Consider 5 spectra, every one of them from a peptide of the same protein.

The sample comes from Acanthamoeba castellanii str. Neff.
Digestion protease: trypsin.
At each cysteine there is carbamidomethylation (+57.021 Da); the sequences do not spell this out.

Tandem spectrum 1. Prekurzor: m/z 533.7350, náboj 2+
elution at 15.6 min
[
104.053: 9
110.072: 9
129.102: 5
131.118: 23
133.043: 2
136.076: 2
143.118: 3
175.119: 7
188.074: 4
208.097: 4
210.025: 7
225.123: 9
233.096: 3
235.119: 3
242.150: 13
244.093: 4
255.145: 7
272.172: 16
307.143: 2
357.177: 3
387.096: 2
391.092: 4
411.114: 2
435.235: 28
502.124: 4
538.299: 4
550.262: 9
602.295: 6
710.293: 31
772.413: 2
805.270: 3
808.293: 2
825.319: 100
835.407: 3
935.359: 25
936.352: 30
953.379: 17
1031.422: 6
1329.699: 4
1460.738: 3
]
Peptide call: LQDCDYPR
Conf.: very high
Marked peaks: 175.12 y1, 272.17 y2, 435.24 y3, 550.26 y4, 710.29 y5, 825.32 y6, 953.38 y7, 242.15 b2, 357.18 b3, 255.15 y2-NH3, 808.29 y6-NH3, 936.35 y7-NH3, 225.12 b2-NH3, 244.09 internal QD, 391.09 internal DCD, 133.04 imm C(cam), 136.08 imm Y

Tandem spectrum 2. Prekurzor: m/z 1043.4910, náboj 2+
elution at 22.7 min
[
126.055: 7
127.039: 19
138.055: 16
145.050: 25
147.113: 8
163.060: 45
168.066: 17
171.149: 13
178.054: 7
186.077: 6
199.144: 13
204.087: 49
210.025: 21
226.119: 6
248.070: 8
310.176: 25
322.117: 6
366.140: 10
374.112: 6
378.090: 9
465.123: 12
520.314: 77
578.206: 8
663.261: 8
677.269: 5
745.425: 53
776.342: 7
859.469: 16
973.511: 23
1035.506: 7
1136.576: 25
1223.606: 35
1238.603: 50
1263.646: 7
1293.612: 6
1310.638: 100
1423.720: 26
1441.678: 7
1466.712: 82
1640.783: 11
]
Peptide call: VVSCGCISSYNNPQPIYK
Conf.: very high
Marked peaks: 147.11 y1, 310.18 y2, 520.31 y4, 745.43 y6, 859.47 y7, 973.51 y8, 1136.58 y9, 1223.61 y10, 1310.64 y11, 1423.72 y12, 1640.78 y14, 199.14 b2, 663.26 b6, 776.34 b7, 1293.61 y11-NH3, 171.15 a2, 226.12 internal PQ, 248.07 internal SC, 378.09 internal CGC, 465.12 internal SCGC

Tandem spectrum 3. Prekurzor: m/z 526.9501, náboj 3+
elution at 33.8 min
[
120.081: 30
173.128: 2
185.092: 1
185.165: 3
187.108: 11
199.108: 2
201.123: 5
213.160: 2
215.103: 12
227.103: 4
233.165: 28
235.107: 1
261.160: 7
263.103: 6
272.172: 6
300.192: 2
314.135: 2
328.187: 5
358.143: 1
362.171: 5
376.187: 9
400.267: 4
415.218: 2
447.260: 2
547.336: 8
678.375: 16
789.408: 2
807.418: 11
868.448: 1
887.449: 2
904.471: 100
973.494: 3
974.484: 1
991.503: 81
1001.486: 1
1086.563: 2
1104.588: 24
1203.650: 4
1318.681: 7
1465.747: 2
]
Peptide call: LFDVISPEMFKPR
Conf.: very high
Marked peaks: 272.17 y2, 400.27 y3, 547.34 y4, 678.38 y5, 807.42 y6, 904.47 y7, 991.50 y8, 1104.59 y9, 1203.65 y10, 1318.68 y11, 1465.75 y12, 261.16 b2, 376.19 b3, 789.41 y6-H2O, 887.45 y7-NH3, 973.49 y8-H2O, 974.48 y8-NH3, 233.17 a2, 173.13 internal IS-CO, 185.09 internal SP, 185.17 internal VI-CO, 187.11 internal DV-CO, 199.11 internal PE-CO, 201.12 internal IS, 213.16 internal VI, 215.10 internal DV, 227.10 internal PE, 235.11 internal FD-CO, 263.10 internal FD, 300.19 internal VIS, 314.14 internal SPE, 328.19 internal DVI, 358.14 internal PEM, 362.17 internal FDV, 415.22 internal DVIS, 120.08 imm F

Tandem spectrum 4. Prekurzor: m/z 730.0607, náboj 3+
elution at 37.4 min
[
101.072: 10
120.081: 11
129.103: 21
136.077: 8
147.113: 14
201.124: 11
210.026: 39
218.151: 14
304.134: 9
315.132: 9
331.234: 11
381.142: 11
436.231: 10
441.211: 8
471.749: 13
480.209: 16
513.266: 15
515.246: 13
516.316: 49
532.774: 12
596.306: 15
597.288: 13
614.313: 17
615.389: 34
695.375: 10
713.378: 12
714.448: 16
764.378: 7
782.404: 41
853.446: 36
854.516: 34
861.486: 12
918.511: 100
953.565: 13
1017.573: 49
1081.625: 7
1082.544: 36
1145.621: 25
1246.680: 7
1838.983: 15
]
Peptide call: QGETVVVSAATGAVGM(+15.99)VVGQLAK
Conf.: very high
Marked peaks: 147.11 y1, 218.15 y2, 331.23 y3, 516.32 y5, 615.39 y6, 714.45 y7, 861.49 y8, 918.51 y9, 1017.57 y10, 1145.62 y12, 1246.68 y13, 315.13 b3, 515.25 b5, 614.31 b6, 713.38 b7, 129.10 y1-H2O, 201.12 y2-NH3, 854.52 y9-CH4SO, 596.31 b6-H2O, 597.29 b6-NH3, 695.38 b7-H2O, 782.40 b8-H2O, 853.45 b9-H2O, 1082.54 b12-H2O, 101.07 a1, 304.13 internal VGM(+15.99)

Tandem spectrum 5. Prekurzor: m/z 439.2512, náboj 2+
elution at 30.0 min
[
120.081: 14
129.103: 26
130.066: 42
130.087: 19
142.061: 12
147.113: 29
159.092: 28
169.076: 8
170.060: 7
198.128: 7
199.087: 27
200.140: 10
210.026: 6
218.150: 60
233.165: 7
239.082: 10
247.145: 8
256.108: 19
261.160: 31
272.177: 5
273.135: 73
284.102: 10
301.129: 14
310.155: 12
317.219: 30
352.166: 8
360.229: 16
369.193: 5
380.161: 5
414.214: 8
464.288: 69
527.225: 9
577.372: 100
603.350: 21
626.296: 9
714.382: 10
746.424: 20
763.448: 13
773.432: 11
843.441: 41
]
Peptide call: NWLFVAK
Conf.: very high
Marked peaks: 147.11 y1, 218.15 y2, 317.22 y3, 464.29 y4, 577.37 y5, 763.45 y6, 301.13 b2, 414.21 b3, 129.10 y1-H2O, 130.09 y1-NH3, 200.14 y2-H2O, 746.42 y6-NH3, 284.10 b2-NH3, 273.14 a2, 233.17 internal LF-CO, 247.15 internal FV, 261.16 internal LF, 360.23 internal LFV, 120.08 imm F, 159.09 imm W

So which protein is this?
Oxidoreductase, zincbinding dehydrogenase superfamily protein (ACA1_315630, L8GYF9).

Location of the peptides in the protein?
LQDCDYPR (28-35), LFDVISPEMFKPR (105-117), QGETVVVSAATGAVGMVVGQLAK (155-177), VVSCGCISSYNNPQPIYK (252-269), NWLFVAK (270-276).

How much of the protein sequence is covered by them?
Coverage 20% (69/348 residues).